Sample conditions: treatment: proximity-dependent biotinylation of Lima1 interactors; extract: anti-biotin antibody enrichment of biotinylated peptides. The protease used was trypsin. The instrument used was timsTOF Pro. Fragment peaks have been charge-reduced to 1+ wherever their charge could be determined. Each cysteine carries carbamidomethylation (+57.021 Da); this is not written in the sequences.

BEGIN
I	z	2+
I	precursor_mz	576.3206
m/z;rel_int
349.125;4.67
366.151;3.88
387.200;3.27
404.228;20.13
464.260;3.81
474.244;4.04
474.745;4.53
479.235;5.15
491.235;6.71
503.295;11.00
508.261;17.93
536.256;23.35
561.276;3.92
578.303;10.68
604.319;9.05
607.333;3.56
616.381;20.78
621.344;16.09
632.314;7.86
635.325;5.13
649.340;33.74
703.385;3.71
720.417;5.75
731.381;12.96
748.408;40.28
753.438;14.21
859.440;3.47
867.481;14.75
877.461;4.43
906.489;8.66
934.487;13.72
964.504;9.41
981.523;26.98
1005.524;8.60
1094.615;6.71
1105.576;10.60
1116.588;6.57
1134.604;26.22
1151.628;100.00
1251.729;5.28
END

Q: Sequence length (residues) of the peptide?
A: It has 10 residues.

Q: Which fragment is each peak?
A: internal NNH 366.151 | y3-NH3 387.200 | y3 404.228 | internal NHLV 464.260 | internal LNNH 479.235 | y4 503.295 | a5 508.261 | b5 536.256 | y5 616.381 | a6 621.344 | b6-NH3 632.314 | b6 649.340 | a7 720.417 | b7-NH3 731.381 | b7 748.408 | y6 753.438 | y7 867.481 | a8 906.489 | b8 934.487 | y8-NH3 964.504 | y8 981.523 | b9 1005.524 | y9 1094.615 | parent 1151.628

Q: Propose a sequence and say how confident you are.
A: GLNNHLVWAK
Confidence: firm, 99%

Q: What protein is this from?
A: Bifunctional phosphoribosylaminoimidazole carboxylase/phosphoribosylaminoimidazole succinocarboxamide synthetase (Paics, Q9DCL9), residues 392 to 401.

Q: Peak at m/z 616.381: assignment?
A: m/z 616.381: y5, the last 5 residues (LVWAK), charge 1+.